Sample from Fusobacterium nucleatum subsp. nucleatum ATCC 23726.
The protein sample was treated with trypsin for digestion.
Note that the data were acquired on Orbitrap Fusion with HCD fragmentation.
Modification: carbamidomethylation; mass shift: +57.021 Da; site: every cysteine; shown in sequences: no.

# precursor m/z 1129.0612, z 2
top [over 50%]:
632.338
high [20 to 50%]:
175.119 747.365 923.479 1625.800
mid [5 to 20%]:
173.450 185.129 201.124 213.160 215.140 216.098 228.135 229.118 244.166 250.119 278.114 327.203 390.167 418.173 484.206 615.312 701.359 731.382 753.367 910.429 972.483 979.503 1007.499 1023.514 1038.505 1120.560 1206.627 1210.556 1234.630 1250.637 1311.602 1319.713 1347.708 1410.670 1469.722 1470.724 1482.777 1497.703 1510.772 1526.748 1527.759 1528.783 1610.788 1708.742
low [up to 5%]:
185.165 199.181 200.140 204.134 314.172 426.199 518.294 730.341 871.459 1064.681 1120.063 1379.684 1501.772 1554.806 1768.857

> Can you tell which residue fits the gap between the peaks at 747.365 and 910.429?
Spacing 163.064 -> tyrosine (Y), residue mass 163.063.

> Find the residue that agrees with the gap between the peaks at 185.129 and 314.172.
Observed 129.043, residue mass 129.043, matched to glutamate (E).

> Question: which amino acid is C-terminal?
Arginine (R)

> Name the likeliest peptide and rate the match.
LAEFNRFENIIYN[Deamidated]NTLER 99%

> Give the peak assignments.
y1 (175.119) | b2 (185.129) | int. NI-CO (200.140) | int. TL (215.140) | int. NT (216.098) | int. NI (228.135) | b3 (314.172) | y4 (518.294) | y5-NH3 (615.312) | y5 (632.338) | y6-NH3 (730.341) | b6 (731.382) | y6 (747.365) | y7 (910.429) | y15++ (972.483) | a8 (979.503) | b8 (1007.499) | y8 (1023.514) | parent-H2O++ (1120.063) | parent-NH3++ (1120.560) | a10 (1206.627) | b10 (1234.630) | y10 (1250.637) | a11 (1319.713) | b11 (1347.708) | y11 (1379.684) | a12 (1482.777) | b12 (1510.772) | y12 (1526.748) | y12 M+1 (1527.759) | b13 (1625.800)

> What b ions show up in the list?
b2, b3, b6, b8, b10, b11, b12 and b13.

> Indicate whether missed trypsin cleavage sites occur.
1, namely after R6.

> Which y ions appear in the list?
y1, y4, y5, y6, y7, y8, y10, y11, y12 and y15.

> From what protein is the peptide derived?
Organic solvent tolerance protein OstA (HMPREF0397_0253, D5RAL8), residues 567 to 584.